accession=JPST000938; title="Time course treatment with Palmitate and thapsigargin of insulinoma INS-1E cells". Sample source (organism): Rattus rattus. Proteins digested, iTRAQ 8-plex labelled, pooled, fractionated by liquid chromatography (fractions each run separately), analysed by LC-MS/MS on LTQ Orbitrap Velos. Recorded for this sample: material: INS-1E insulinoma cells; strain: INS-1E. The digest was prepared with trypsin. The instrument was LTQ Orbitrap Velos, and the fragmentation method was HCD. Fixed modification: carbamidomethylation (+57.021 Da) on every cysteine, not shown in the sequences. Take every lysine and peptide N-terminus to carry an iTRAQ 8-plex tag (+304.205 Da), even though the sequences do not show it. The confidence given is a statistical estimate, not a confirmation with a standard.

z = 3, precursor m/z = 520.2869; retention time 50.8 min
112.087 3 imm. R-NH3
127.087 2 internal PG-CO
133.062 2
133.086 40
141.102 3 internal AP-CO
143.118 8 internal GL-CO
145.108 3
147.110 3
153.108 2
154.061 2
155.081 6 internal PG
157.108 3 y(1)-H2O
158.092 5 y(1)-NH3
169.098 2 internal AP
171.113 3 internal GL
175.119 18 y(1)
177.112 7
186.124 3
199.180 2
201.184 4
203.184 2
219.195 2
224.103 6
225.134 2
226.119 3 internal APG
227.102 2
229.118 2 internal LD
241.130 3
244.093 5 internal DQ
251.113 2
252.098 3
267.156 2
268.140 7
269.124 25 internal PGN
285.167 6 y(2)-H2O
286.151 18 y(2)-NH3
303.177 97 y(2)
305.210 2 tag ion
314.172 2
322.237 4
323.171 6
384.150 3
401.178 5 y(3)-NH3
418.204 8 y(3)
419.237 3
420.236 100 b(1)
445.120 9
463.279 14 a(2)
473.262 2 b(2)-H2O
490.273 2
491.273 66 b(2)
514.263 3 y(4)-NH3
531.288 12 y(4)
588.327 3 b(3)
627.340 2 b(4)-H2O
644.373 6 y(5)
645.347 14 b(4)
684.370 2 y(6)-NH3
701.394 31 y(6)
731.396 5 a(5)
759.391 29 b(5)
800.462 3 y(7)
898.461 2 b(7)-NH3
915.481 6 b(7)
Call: DAPGNVGLLDQR (high, 99%)
Molecular formula: C59[13C]7H111N20[15N]O22 | Explained intensity: 80% | Backbone bonds with an ion: 11 of 11 | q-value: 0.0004 | Protein: Carboxylic ester hydrolase (Ache, A0A9K3Y822) | Measured neutral mass: 1557.839 Da | Order not fixed by the main ion series: none